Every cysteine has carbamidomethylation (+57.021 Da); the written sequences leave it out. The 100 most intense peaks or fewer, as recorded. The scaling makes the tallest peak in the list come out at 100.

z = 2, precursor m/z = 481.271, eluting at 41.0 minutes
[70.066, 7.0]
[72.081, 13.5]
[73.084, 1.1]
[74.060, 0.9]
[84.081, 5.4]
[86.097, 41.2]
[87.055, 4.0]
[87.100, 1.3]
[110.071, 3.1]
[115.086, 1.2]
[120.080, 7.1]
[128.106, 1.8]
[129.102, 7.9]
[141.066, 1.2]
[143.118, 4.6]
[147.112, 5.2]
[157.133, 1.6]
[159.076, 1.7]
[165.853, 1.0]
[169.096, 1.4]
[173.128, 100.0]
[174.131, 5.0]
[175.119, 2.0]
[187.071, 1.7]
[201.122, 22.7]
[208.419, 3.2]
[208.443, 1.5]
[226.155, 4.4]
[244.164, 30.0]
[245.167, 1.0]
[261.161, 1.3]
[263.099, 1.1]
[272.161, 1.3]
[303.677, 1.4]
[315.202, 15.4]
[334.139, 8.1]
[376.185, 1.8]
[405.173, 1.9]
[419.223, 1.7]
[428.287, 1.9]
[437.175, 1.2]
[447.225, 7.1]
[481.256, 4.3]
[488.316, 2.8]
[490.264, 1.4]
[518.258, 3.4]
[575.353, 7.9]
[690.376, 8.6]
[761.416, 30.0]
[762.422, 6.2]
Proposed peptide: SLADFIAPK, very high
Elemental formula: C45H72N10O13
Monoisotopic mass: 960.5280 Da
Intensity explained: 85%
Bond coverage: 7 of 8
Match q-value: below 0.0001
Precursor neutral mass: 960.527 Da
Labelled peaks:
70.066,Imm-P
84.081,Imm-K-NH3
86.097,Imm-L/I
87.100,Imm-L/I isotope
120.080,Imm-F
129.102,y1-H2O
147.112,y1
159.076,internal AD-CO
169.096,internal AP
173.128,a2
174.131,a2 isotope
187.071,internal AD
201.122,b2
226.155,y2-H2O
244.164,y2
245.167,y2 isotope
261.161,internal FI
272.161,b3
315.202,y3
334.139,internal ADF
376.185,internal DFI
428.287,y4
447.225,internal LADF
575.353,y5
690.376,y6
761.416,y7
762.422,y7 isotope

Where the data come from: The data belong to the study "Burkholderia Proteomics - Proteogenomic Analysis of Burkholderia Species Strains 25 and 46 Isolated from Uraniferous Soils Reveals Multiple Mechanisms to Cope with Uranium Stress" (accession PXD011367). The sample was obtained from Burkholderia sp. H5.7(2011). Two Burkholderia strains isolated from uranium-contaminated soil were grown in microcosms with or without uranyl nitrate to study how they cope with uranium stress. Cell proteomes from treated and untreated cultures at day 1, the time of maximum uranium depletion, were compared by label-free shotgun proteomics alongside genome sequencing. Digestion: trypsin. Instrument used: Q Exactive.